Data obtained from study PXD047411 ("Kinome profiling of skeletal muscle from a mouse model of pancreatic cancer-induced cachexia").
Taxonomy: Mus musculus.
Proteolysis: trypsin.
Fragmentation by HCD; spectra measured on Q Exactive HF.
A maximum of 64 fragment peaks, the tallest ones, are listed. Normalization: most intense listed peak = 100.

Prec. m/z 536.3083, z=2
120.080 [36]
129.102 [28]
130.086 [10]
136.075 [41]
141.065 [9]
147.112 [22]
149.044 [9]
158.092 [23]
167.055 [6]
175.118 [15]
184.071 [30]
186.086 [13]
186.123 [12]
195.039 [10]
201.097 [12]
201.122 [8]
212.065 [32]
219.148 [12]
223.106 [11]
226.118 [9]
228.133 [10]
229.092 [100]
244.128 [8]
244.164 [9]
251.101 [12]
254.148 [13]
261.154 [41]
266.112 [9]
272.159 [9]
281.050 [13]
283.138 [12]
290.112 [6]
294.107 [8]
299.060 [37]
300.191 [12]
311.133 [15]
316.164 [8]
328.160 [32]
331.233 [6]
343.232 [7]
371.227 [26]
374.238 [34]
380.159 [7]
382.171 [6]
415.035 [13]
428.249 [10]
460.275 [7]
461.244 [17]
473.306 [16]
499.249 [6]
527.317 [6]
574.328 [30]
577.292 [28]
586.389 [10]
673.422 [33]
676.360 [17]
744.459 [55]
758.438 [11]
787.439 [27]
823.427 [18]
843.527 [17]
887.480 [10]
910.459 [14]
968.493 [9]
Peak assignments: y1-H2O 129.102, y1-NH3 130.086, y1 147.112, a2 201.097, b2-NH3 212.065, b2 229.092, y2-NH3 244.128, ASL-H2O internal 254.148, y2 261.154, ASL internal 272.159, SLV internal 300.191, b3-NH3 311.133, b3 328.160, VASL internal 371.227, y3 374.238, b4-NH3 382.171, y4 473.306, y5 586.389, y6 673.422, y7 744.459, y8 843.527
Potential peptides:
* NNVASLVINK, 0.99
Modified residues: none | Formula: C46H82N14O15 | Mass error: -5.9 ppm | Share of listed intensity explained: 47% | Cleavages seen: 8 of 9 | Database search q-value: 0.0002 | Protein: Titin (Ttn, A2ASS6) | Organism: Mus musculus | Observed mass: 1070.602 Da | Order taken from the database: none
Probably co-isolated: YSFVTTAER (2+, m/z 537.26): y1 175.118, b2 251.101, y5 577.292, y6 676.360, y7 823.427, y8 910.459